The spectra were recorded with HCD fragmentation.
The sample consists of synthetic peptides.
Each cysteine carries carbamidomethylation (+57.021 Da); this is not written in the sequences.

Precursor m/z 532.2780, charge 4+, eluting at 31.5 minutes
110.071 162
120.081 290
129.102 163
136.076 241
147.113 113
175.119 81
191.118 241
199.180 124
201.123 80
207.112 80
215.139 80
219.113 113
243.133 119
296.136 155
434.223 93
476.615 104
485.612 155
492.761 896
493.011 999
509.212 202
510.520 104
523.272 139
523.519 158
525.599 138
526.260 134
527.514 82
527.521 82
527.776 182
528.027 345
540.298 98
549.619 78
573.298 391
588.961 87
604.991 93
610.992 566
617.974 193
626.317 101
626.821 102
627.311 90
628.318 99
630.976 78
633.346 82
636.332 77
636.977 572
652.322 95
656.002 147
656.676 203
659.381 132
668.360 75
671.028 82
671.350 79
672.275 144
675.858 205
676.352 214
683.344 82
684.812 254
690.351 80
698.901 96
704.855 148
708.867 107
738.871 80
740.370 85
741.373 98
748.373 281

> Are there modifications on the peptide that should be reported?
No, none to report.

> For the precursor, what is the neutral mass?
2125.083 Da = 4 × (m/z − 1.00728).

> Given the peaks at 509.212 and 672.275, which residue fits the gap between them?
The spacing of 163.063 matches tyrosine (Y), whose residue mass is 163.063.

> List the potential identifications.
SAHLAGLLLRSPTHYSSCR (99%)

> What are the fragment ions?
175.119 is y1, 509.212 is y4, 672.275 is y5, 738.871 is y12++, 549.619 is y14+++, 573.298 is y15+++, 610.992 is y16+++, 656.676 is y17+++, 492.761 is y17++++, 510.520 is y18++++, 296.136 is b3, 659.381 is b13++, 485.612 is b14+++, 527.776 is p-H2O++++, 110.071 is H immonium, 136.076 is Y immonium, 493.011 is y17++++ iso1, 528.027 is p-H2O++++ iso1